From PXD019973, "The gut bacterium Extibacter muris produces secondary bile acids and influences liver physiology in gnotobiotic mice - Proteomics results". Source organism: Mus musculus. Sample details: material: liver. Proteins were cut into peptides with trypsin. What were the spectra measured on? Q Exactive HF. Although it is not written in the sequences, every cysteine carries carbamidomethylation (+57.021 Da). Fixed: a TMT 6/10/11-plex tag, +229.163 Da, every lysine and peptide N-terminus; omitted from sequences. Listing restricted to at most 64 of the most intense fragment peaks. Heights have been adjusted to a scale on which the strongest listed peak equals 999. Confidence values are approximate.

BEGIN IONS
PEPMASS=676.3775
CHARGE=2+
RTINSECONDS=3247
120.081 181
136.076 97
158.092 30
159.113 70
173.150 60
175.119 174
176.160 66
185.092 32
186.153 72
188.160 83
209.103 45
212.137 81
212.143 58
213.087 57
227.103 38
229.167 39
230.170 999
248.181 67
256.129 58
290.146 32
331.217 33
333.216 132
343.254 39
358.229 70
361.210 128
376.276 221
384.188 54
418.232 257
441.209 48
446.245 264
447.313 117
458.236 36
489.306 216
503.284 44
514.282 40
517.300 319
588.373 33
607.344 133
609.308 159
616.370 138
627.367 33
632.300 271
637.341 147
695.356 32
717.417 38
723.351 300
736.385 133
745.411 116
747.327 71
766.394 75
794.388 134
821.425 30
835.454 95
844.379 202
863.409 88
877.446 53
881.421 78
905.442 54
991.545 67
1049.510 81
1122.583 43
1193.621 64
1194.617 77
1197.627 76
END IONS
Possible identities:
1. MGVVECAK 99%
Modified residues: only the fixed ones
Formula: C52[13C]8H104N12[15N]2O16S2
Theoretical neutral mass: 1350.7405 Da
Precursor error: -0.1 ppm
Backbone bonds with an ion: 7 of 7
Protein match: Proliferation-associated protein 2G4 (Pa2g4, P50580)
Position in protein: 291-298
Residues the ladder does not order: none
Ion assignments: 230.170 -> tag ion; 333.216 -> a1; 361.210 -> b1; 376.276 -> y1; 418.232 -> b2; 447.313 -> y2; 489.306 -> a3; 517.300 -> b3; 588.373 -> a4; 607.344 -> y3; 616.370 -> b4; 717.417 -> a5; 736.385 -> y4; 745.411 -> b5; 835.454 -> y5; 877.446 -> a6; 905.442 -> b6; 991.545 -> y7